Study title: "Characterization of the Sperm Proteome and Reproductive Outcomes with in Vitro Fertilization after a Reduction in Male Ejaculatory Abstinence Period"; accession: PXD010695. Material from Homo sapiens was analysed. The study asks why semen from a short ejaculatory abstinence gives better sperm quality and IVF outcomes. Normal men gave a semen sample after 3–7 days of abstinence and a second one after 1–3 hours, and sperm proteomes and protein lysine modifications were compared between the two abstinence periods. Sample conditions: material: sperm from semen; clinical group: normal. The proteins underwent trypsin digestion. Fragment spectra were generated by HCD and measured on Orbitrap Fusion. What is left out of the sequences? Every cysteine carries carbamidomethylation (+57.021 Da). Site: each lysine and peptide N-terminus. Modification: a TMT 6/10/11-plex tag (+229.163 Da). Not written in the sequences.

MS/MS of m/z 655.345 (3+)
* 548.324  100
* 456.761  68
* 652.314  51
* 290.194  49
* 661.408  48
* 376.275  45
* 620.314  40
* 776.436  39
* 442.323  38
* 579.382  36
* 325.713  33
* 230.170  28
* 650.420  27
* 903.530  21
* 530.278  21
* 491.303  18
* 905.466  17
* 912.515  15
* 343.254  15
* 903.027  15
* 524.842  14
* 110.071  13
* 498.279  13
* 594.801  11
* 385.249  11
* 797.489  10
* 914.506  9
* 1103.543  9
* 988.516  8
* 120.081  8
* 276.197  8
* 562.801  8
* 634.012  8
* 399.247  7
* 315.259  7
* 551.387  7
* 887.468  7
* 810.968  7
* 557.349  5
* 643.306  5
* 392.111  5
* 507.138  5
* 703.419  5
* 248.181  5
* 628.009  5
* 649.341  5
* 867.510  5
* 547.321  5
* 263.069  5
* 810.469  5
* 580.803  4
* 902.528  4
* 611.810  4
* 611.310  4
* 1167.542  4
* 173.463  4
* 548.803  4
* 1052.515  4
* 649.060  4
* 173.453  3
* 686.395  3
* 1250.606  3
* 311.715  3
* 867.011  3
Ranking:
- IVHAFDM[+15.9949]EDLGDK (99%)
Explained intensity: 76%; Bond coverage: 12 of 12; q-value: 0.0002; Taxon: Homo sapiens; Observed mass: 1963.013 Da
Peak labels: 376.275 is y1+, 491.303 is y2+, 548.324 is y3+, 661.408 is y4+, 776.436 is y5+, 1052.515 is y7+, 1167.542 is y8+, 343.254 is b1+, 442.323 is b2+, 579.382 is b3+, 290.194 is b3++, 650.420 is b4+, 325.713 is b4++, 797.489 is b5+, 399.247 is b5++, 912.515 is b6+, 456.761 is b6++, 530.278 is b7++, 594.801 is b8++, 652.314 is b9++, 887.468 is y6-H2O+, 988.516 is y7-CH4SO+, 1103.543 is y8-CH4SO+, 1250.606 is y9-CH4SO+, 643.306 is b9-H2O++, 315.259 is a1+, 551.387 is a3+, 634.012 is precursor-CH4SO+++, 649.341 is precursor-H2O+++, 263.069 is int. DM[+15.9949], 392.111 is int. DM[+15.9949]E, 507.138 is int. DM[+15.9949]ED, 110.071 is immonium H, 120.081 is immonium F, 230.170 is intact tag